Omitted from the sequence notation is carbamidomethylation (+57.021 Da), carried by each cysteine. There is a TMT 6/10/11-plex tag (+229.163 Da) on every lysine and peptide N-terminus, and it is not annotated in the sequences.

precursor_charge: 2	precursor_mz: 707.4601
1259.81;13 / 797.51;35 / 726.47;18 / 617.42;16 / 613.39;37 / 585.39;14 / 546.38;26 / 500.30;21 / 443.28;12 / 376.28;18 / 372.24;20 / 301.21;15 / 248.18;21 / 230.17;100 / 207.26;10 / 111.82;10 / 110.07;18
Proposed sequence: AAAGLLAAGLK, 99%
PTMs: only the fixed ones
Formula: C59[13C]8H118N14[15N]2O16
Calculated mass: 1412.9121 Da
Mass error: -4.5 ppm
Explained intensity: 82%
Bond coverage: 9 of 10
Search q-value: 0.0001
Protein match: Medium-chain acyl-CoA ligase ACSF2, mitochondrial (acsf2, Q0P4F7)
Location: 106-116
Protein's organism: Danio rerio
Neutral mass: 1412.906 Da
Matched peaks:
cleaved tag	230.17
b1	301.21
b2	372.24
y1	376.28
b3	443.28
b4	500.30
y3	546.38
a5	585.39
b5	613.39
y4	617.42
b6	726.47
b7	797.51

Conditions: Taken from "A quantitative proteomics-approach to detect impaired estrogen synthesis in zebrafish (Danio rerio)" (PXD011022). Sample organism: Danio rerio. Zebrafish were exposed for 21 days to the aromatase inhibitor fadrozole at 0, 0.1, 1 and 10 µg/L in a fish short-term reproduction assay to link aromatase inhibition with reproductive effects. Liver and gonad proteomes of each sex were quantified by TMT-6plex, with the dose groups and replicates pooled into one multiplexed run per tissue. Enzyme used for proteolysis: trypsin. The measurements were made on Q Exactive.